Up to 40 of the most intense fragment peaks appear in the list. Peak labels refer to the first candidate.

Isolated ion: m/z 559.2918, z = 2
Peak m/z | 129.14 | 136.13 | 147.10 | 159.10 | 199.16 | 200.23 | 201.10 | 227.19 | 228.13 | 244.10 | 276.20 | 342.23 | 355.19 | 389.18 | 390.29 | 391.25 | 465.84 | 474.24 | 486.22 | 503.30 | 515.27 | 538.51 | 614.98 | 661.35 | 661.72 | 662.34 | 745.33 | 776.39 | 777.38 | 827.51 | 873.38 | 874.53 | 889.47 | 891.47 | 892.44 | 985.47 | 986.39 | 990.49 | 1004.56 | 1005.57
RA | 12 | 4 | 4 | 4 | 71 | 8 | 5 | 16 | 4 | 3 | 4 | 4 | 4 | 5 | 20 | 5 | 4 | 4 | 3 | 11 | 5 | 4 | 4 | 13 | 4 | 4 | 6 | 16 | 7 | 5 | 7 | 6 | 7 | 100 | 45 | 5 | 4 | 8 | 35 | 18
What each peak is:
* 147.10 = y1
* 276.20 = y2
* 390.29 = y3
* 503.30 = y4
* 661.35 = y6
* 776.39 = y7
* 891.47 = y8
* 1004.56 = y9
* 227.19 = b2
* 342.23 = b3
* 129.14 = y1-18
* 486.22 = y4-17
* 873.38 = y8-18
* 199.16 = a2
* 391.25 = y3 isotope
* 777.38 = y7 isotope
* 892.44 = y8 isotope
* 1005.57 = y9 isotope
Candidate: ILDDSAINEK (confidence 0.99)
PTMs: none | Chemical formula: C47H80N12O19 | Theoretical neutral mass: 1116.5663 Da | Precursor mass error: +2.5 ppm | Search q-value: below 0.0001 | Protein: Uncharacterized protein (Nmar_0290, A9A402) | Residues: 32-41 | Organism: Nitrosopumilus maritimus | Measured neutral mass: 1116.569 Da

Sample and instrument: Sample organism: Nitrosopumilus maritimus SCM1. The sample: strain: SCM1; material: whole cells; medium: trace metal clean medium with 1 mM ammonia. The protease here was trypsin. Mass spectrometer: Orbitrap Fusion. Fragment tolerance: 0.5 m/z.